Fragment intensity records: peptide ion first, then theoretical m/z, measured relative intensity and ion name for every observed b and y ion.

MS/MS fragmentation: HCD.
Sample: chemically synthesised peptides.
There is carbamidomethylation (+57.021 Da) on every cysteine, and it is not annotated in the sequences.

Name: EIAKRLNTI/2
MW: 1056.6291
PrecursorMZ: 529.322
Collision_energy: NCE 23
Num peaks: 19
132.102 4 y1
233.150 16 y2
243.134 34 b2
314.171 6 b3
347.193 3 y3
372.740 3 y6 2+
408.259 68 y7 2+
413.251 22 b7 2+
442.266 6 b4
460.277 4 y4
463.775 54 b8 2+
464.801 48 y8 2+
598.367 9 b5
616.378 30 y5
711.451 10 b6
744.473 23 y6
815.510 100 y7
825.494 11 b7
926.542 3 b8

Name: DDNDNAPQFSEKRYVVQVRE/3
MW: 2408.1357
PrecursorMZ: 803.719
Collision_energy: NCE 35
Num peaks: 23
148.060 3 y1
231.061 11 b2
304.162 2 y2
345.104 5 b3
403.230 1 y3
460.131 7 b4
524.799 3 y8 2+
531.289 3 y4
574.174 2 b5
588.846 13 y9 2+
630.357 5 y5
645.211 7 b6
653.367 3 y10 2+
696.883 11 y11 2+
729.425 2 y6
770.418 16 y12 2+
834.447 9 y13 2+
882.973 100 y14 2+
892.489 6 y7
918.492 19 y15 2+
975.513 16 y16 2+
1033.027 6 y17 2+
1090.048 1 y18 2+

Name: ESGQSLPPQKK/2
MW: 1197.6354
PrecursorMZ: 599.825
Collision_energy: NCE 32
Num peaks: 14
147.113 8 y1
217.082 4 b2
275.208 6 y2
402.162 5 b4
489.194 2 b5
491.788 10 y9 2+
500.319 13 y4
535.304 6 y10 2+
597.372 100 y5
602.278 4 b6
710.456 10 y6
797.488 28 y7
925.547 2 y8
982.568 5 y9

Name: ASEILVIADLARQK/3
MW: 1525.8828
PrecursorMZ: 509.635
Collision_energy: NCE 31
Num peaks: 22
147.113 4 y1
159.076 29 b2
275.171 4 y2
288.119 27 b3
308.200 3 y5 2+
365.714 4 y6 2+
401.233 13 y7 2+
431.272 6 y3
457.775 49 y8 2+
502.310 16 y4
507.309 59 y9 2+
563.851 100 y10 2+
613.356 3 b6
615.394 20 y5
620.393 71 y11 2+
684.914 63 y12 2+
728.430 46 y13 2+
730.421 31 y6
801.458 65 y7
914.542 55 y8
1013.610 19 y9
1126.694 6 y10

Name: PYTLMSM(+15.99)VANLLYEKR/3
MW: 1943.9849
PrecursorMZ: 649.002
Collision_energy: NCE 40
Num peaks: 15
175.119 100 y1
261.123 46 b2
303.214 93 y2
362.171 52 b3
432.257 30 y3
475.255 28 b4
595.320 81 y4
606.296 17 b5
708.404 87 y5
821.488 35 y6
840.363 15 b7
935.531 76 y7
939.431 9 b8
1006.568 86 y8
1105.636 22 y9

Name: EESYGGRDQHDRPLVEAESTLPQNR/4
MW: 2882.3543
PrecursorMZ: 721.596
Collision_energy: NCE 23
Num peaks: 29
175.119 1 y1
257.640 21 y4 2+
259.092 3 b2
289.162 1 y2
314.182 6 y5 2+
408.222 2 y7 2+
417.220 2 y3
514.273 100 y4
623.622 3 b16 3+
627.357 13 y5
647.301 7 b17 3+
690.315 21 b18 3+
719.326 7 b19 3+
728.405 11 y6
753.009 3 b20 3+
790.703 3 b21 3+
792.399 4 y21 3+
815.437 13 y7
870.408 4 b15 2+
875.764 11 y23 3+
894.359 2 b8
934.930 6 b16 2+
944.480 3 y8
970.448 7 b17 2+
1015.517 1 y9
1034.970 10 b18 2+
1078.486 3 b19 2+
1129.009 14 b20 2+
1185.552 5 b21 2+

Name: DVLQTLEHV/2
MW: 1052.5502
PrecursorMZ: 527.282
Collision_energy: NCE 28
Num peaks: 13
118.086 57 y1
215.103 87 b2
255.145 20 y2
328.187 32 b3
363.693 6 y6 2+
384.188 16 y3
420.235 65 y7 2+
497.272 20 y4
557.293 5 b5
598.320 61 y5
726.378 62 y6
839.462 100 y7
936.479 26 b8

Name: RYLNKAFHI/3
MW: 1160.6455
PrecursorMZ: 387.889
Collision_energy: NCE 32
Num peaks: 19
132.102 31 y1
269.161 100 y2
308.184 4 y5 2+
320.172 95 b2
338.200 2 b5 2+
365.206 61 y6 2+
373.719 17 b6 2+
416.229 36 y3
433.256 95 b3
447.253 5 b7 2+
487.266 40 y4
503.279 3 y8 2+
515.783 28 b8 2+
547.299 52 b4
615.361 12 y5
675.394 15 b5
729.404 10 y6
746.431 8 b6
893.499 5 b7

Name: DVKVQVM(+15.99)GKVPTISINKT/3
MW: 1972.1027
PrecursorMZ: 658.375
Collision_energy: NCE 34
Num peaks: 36
120.066 30 y1
215.103 43 b2
248.160 92 y2
285.666 2 b5 2+
335.200 2 b6 2+
343.198 35 b3
362.203 60 y3
408.718 5 b7 2+
437.256 73 y8 2+
442.266 92 b4
475.287 15 y4
486.790 5 y9 2+
501.276 8 b9 2+
550.810 40 b10 2+
562.320 48 y5
570.325 38 b5
579.348 8 y11 2+
649.860 10 b12 2+
652.866 5 y12 2+
669.393 32 b6
675.404 22 y6
702.400 10 y13 2+
706.403 10 b13 2+
749.919 12 b14 2+
766.429 8 y14 2+
776.451 20 y7
806.461 5 b15 2+
815.963 10 y15 2+
816.428 20 b7
863.482 5 b16 2+
873.504 100 y8
880.011 8 y16 2+
972.572 15 y9
1001.545 12 b9
1100.613 12 b10
1157.689 8 y11